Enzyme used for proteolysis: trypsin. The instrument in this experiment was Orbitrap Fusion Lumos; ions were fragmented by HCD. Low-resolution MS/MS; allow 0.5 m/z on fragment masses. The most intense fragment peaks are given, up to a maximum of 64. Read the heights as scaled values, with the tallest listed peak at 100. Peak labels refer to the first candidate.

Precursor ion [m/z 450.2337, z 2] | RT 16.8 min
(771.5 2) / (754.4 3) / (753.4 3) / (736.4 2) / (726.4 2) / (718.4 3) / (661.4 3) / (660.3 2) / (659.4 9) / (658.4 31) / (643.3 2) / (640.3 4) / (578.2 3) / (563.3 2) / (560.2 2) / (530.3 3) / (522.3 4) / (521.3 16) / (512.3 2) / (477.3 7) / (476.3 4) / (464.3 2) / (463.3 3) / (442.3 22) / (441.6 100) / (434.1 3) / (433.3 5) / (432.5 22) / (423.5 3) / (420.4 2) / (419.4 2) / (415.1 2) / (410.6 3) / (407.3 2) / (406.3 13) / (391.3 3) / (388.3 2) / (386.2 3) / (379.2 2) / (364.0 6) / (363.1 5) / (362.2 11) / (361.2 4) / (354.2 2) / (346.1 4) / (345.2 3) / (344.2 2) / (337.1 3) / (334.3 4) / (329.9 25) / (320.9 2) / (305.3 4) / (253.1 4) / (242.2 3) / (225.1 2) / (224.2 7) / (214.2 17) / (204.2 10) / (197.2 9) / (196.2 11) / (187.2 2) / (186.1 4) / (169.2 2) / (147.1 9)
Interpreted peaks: y1 +K at 147.1, y2 +G at 204.2, y3 +T at 305.3, y4 +T at 406.3, y5 +D at 521.3, y6 +H at 658.4, y6²⁺ at 329.9, y7 +I at 771.5, b2 +QI at 242.2, b3 +H at 379.2, y2-H2O at 186.1, y4-H2O at 388.3, y6-H2O at 640.3, y7-NH3 at 754.4, b2-H2O at 224.2, b3-H2O at 361.2, b3-NH3 at 362.2, b4-H2O at 476.3, b4-NH3 at 477.3, b5-NH3 at 578.2, b7-NH3 at 736.4, a2 at 214.2, parent-H2O²⁺ at 441.6, y4+i at 407.3, y5+i at 522.3, y6+i at 659.4
Possible identities:
1. QIHDTTGK: firm
Formula: C37H62N12O14 | Error: +2.2 ppm | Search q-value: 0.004 | Precursor neutral mass: 898.453 Da | Specificity: one end was not made by the enzyme